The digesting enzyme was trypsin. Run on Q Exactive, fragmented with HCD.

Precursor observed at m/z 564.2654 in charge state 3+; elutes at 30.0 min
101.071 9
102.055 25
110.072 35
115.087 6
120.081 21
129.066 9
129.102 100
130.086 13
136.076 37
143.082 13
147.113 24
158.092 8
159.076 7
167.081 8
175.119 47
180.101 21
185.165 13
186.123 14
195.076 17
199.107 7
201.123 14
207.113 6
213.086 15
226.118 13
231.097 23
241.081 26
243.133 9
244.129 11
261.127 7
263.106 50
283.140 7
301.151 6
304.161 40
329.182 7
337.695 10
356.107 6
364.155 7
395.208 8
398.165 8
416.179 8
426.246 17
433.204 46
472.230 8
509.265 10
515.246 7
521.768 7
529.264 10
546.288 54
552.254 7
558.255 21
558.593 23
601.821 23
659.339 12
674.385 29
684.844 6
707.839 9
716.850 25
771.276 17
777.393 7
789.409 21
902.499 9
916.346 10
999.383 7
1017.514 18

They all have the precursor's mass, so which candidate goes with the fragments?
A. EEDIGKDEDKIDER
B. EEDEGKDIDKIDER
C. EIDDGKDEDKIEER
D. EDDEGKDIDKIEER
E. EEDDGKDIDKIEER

Candidate E: EEDDGKDIDKIEER. For the b and y ions, the match counts are 4 for A, 4 for B, 9 for C, 12 for D and 14 for E.

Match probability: 99%
Ion assignments: 102.055 (a1), 158.092 (y1-NH3), 175.119 (y1), 186.123 (int. GK), 231.097 (a2), 241.081 (b2-H2O), 243.133 (int. IE), 244.129 (int. KD), 301.151 (int. DGK), 304.161 (y2), 329.182 (y5-NH3 2+), 337.695 (y5 2+), 356.107 (b3-H2O), 395.208 (y6 2+), 416.179 (y3-NH3), 433.204 (y3), 509.265 (y8 2+), 529.264 (y4-NH3), 546.288 (y4), 558.255 (precursor-H2O 3+), 558.593 (precursor-NH3 3+), 601.821 (y10 2+), 659.339 (y11 2+), 674.385 (y5), 707.839 (y12-H2O 2+), 716.850 (y12 2+), 771.276 (b7-H2O), 789.409 (y6), 902.499 (y7), 999.383 (b9-H2O), 1017.514 (y8)